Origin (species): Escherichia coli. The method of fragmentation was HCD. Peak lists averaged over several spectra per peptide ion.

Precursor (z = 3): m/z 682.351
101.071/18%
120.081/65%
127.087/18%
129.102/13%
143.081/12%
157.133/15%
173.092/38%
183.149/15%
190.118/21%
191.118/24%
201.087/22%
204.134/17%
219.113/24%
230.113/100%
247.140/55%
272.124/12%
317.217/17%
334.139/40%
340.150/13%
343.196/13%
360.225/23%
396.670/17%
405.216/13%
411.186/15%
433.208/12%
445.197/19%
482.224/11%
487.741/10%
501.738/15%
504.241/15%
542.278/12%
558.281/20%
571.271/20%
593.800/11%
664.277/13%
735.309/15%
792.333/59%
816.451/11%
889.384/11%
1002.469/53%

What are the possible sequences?
FADVAC[+57.0215]AGPLLAAELDALGK[+43.0058]
Confidence: secure
Other candidates: none found

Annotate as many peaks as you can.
{"120.081": "Imm-F", "143.081": "internal AA", "173.092": "y1-NH3", "190.118": "y1", "191.118": "a2", "201.087": "internal AE", "219.113": "b2", "230.113": "y2-NH3", "247.140": "y2", "272.124": "internal AAE", "334.139": "b3", "343.196": "y3-NH3", "360.225": "y3", "405.216": "a4", "433.208": "b4", "504.241": "b5", "664.277": "b6", "735.309": "b7", "792.333": "b8", "889.384": "b9", "1002.469": "b10"}

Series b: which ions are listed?
b2, b3, b4, b5, b6, b7, b8, b9 and b10.

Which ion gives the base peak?
m/z 230.113 is y2-NH3: the last 2 residues (GK), charge 1+ after loss of ammonia.

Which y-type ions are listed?
y1, y2 and y3.

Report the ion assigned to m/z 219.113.
m/z 219.113: b2, the first 2 residues (FA), charge 1+.